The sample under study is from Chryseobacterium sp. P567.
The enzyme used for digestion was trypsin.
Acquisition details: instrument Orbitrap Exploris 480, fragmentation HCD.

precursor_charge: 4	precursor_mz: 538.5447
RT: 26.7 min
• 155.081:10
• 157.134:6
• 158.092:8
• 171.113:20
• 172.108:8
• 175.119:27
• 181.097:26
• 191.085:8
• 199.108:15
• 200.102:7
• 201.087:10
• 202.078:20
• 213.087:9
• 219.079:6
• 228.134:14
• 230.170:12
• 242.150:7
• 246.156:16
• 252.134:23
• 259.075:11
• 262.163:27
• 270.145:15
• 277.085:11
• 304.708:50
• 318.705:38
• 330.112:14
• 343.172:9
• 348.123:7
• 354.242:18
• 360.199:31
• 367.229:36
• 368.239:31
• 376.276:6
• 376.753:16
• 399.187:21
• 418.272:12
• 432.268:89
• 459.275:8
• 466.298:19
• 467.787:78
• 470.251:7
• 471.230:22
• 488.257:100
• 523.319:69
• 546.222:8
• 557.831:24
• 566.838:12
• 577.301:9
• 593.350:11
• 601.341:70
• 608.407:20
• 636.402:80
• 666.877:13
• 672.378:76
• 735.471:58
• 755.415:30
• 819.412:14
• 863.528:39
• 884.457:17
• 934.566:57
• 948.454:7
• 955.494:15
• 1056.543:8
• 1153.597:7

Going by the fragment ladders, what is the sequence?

The precursor at m/z 538.5447 with charge 4+ has a neutral mass of 2150.150 Da.

In the y series, reading runs from the C-terminus and begins at water plus a proton (19.018):
y1 175.119: +156.101 = R
y2 246.156: +71.037 = A
y3 360.199: +114.043 = N
y4 488.257: +128.058 = Q
y5 601.341: +113.084 = L/I
y6 672.378: +71.037 = A
y7 819.412: +147.034 = M(+15.99)
y8 948.454: +129.042 = E
Mass difference, last y ion to MH+: 1202.70 = a gap (residues unknown)

Stepping through the b ions from the N-terminus, beginning from a proton (1.007):
b1 367.229: +366.222 = H with the terminal +229.16
b2 466.298: +99.069 = V
b3 523.319: +57.021 = G
b4 636.402: +113.083 = L/I
b5 735.471: +99.069 = V
b6 863.528: +128.057 = Q
b7 934.566: +71.038 = A

Joining the ladders at b 934.566 and y 948.454: 269.14 = a gap (residues unknown)

Putting the steps together: [+229.1629]-HVGLVQA<269.14>EM[+15.9949]ALQNAR. This is not a full sequence. Each L may be isoleucine.

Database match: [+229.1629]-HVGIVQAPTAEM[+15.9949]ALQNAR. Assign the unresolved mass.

PTA weighs 269.138, for the gap of 269.14.
The peptide's calculated mass is 2150.147 Da.

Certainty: 99%
Marked peaks: 158.092 is y1-NH3+, 171.113 is GI internal, 172.108 is QA-CO internal, 175.119 is y1+, 181.097 is PT-H2O internal, 191.085 is M[+15.9949]A-CO internal, 199.108 is PT internal, 200.102 is QA internal, 201.087 is AE internal, 219.079 is M[+15.9949]A internal, 228.134 is VQ internal, 230.170 is tag ion, 242.150 is LQ internal, 246.156 is y2+, 252.134 is APT-H2O internal, 259.075 is EM[+15.9949]-H2O internal, 262.163 is b3++, 270.145 is APT internal, 277.085 is EM[+15.9949] internal, 318.705 is b4++, 330.112 is AEM[+15.9949]-H2O internal, 343.172 is y3-NH3+, 348.123 is AEM[+15.9949] internal, 360.199 is y3+, 367.229 is b1+, 368.239 is b5++, 399.187 is PTAE internal, 432.268 is b6++, 459.275 is b7-NH3++, 466.298 is b2+, 467.787 is b7++, 471.230 is y4-NH3+, 488.257 is y4+, 523.319 is b3+, 546.222 is PTAEM[+15.9949] internal, 557.831 is b9-H2O++, 566.838 is b9++, 593.350 is b10-H2O++, 601.341 is y5+, 608.407 is a4+, 636.402 is b4+, 666.877 is b11++, 672.378 is y6+, 735.471 is b5+, 755.415 is y7-CH4SO+, 819.412 is y7+, 863.528 is b6+, 884.457 is y17-NH3++, 934.566 is b7+, 948.454 is y8+, 955.494 is y9-CH4SO+, 1056.543 is y10-CH4SO+, 1153.597 is y11-CH4SO+